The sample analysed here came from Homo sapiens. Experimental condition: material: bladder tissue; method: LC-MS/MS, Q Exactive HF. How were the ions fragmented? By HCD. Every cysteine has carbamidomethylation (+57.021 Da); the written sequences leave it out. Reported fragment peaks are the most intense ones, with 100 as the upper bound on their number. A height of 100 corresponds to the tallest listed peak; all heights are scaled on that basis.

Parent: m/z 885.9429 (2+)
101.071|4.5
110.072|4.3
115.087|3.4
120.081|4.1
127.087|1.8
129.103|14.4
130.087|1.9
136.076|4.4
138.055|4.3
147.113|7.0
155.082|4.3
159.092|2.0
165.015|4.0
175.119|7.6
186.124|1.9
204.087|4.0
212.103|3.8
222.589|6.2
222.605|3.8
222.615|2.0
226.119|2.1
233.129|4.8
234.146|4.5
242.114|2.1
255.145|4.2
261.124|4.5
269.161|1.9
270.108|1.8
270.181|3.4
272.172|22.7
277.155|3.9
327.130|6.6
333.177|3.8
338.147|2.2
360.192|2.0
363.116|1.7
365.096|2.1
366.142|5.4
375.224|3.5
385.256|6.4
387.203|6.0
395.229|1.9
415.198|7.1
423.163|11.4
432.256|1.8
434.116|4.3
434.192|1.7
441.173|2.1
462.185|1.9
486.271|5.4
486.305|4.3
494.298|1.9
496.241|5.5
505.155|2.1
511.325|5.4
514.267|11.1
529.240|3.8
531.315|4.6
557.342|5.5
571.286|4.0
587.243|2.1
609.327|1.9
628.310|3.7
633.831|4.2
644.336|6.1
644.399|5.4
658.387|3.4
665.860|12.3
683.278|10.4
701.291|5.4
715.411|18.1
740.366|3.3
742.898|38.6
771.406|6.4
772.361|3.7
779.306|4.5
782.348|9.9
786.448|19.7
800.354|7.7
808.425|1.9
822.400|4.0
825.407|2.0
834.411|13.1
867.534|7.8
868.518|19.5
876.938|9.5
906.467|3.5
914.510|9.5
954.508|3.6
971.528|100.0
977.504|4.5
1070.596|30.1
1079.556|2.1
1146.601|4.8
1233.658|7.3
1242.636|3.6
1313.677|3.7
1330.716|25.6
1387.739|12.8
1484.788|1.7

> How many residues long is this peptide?
19 residues in total.

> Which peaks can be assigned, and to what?
101.071  immonium Q
127.087  internal GP-CO
136.076  immonium Y
155.082  internal GP
175.119  y1
212.103  internal GGP
233.129  internal PY-CO
255.145  y2-NH3
261.124  internal PY
272.172  y2
327.130  internal N(deam)GGP
360.192  internal PYV
366.142  b5-H2O
385.256  y3
415.198  internal PGPY
423.163  b6-H2O
441.173  b6
486.271  y10++
486.305  y4
514.267  internal PGPYV
557.342  y5
571.286  internal PGPYVG
658.387  y6
665.860  y13++
683.278  b8-H2O
701.291  b8
715.411  y7
742.898  y15++
771.406  y16++
772.361  a9
782.348  b9-H2O
786.448  y8
800.354  b9
876.938  parent-H2O++
914.510  y9
954.508  y10-NH3
971.528  y10
1070.596  y11
1233.658  y12
1313.677  y13-NH3
1330.716  y13
1387.739  y14
1484.788  y15

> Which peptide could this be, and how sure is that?
GN(deam)GGPGPYVGQAGTATLPR [99%]

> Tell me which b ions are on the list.
b6, b8 and b9.